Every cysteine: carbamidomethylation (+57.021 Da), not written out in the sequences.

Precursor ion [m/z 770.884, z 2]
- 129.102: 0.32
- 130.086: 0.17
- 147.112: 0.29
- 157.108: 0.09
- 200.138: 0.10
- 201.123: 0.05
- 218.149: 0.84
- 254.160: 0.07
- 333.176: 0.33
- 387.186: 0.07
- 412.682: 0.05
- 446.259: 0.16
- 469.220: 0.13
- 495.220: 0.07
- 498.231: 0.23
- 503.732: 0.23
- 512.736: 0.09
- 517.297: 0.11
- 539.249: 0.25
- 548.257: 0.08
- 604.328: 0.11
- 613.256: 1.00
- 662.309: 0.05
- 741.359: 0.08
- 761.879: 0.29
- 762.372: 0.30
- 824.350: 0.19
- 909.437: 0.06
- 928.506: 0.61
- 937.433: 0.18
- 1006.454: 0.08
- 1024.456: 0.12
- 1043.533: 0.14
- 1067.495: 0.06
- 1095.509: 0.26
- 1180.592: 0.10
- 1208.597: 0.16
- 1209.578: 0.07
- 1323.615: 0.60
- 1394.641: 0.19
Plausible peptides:
1. RPEDDPNLSALDAK	very high, 99%
Modified residues: none
Molecular formula: C64H105N19O25
Calculated mass: 1539.7529 Da
Matched intensity: 96%
Cleavages seen: 10 of 13
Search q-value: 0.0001
Source protein: Uncharacterized protein (AXG93_4486s1060, A0A176WBD5)
Observed mass: 1539.753 Da
Stretches of unproven order: R1-P2, E3-D4, P6-N7
Peak annotations:
- 129.102: 0.32 (y1-18)
- 130.086: 0.17 (y1-17)
- 147.112: 0.29 (y1)
- 157.108: 0.09 (none)
- 200.138: 0.10 (y2-18)
- 201.123: 0.05 (y2-17)
- 218.149: 0.84 (y2)
- 254.160: 0.07 (b2)
- 333.176: 0.33 (y3)
- 387.186: 0.07 (int(SALD))
- 412.682: 0.05 (b7^2)
- 446.259: 0.16 (y4)
- 469.220: 0.13 (b8^2)
- 495.220: 0.07 (none)
- 498.231: 0.23 (b4)
- 503.732: 0.23 (b9-18^2)
- 512.736: 0.09 (b9^2)
- 517.297: 0.11 (y5)
- 539.249: 0.25 (b10-18^2)
- 548.257: 0.08 (b10^2)
- 604.328: 0.11 (y6)
- 613.256: 1.00 (b5)
- 662.309: 0.05 (b12^2)
- 741.359: 0.08 (none)
- 761.879: 0.29 (parent-18^2)
- 762.372: 0.30 (parent-17^2)
- 824.350: 0.19 (b7)
- 909.437: 0.06 (a8)
- 928.506: 0.61 (y9)
- 937.433: 0.18 (b8)
- 1006.454: 0.08 (b9-18)
- 1024.456: 0.12 (b9)
- 1043.533: 0.14 (y10)
- 1067.495: 0.06 (none)
- 1095.509: 0.26 (b10)
- 1180.592: 0.10 (a11)
- 1208.597: 0.16 (b11)
- 1209.578: 0.07 (none)
- 1323.615: 0.60 (b12)
- 1394.641: 0.19 (b13)

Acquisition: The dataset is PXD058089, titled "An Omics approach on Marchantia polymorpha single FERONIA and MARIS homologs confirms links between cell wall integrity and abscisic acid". The sample derives from Marchantia polymorpha. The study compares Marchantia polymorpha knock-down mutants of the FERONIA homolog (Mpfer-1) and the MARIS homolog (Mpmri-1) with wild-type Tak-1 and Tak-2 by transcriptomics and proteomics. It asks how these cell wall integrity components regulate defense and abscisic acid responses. Experimental condition: run type: fraction series; material: thallus with rhizoids; pooled conditions: Tak-1, Tak-2, Mpfer-1, Mpmri-1; extract: strong cation exchange fractionation; fraction: SCX fraction 7. Protease: trypsin. Instrument = Q Exactive Plus; fragmentation = HCD.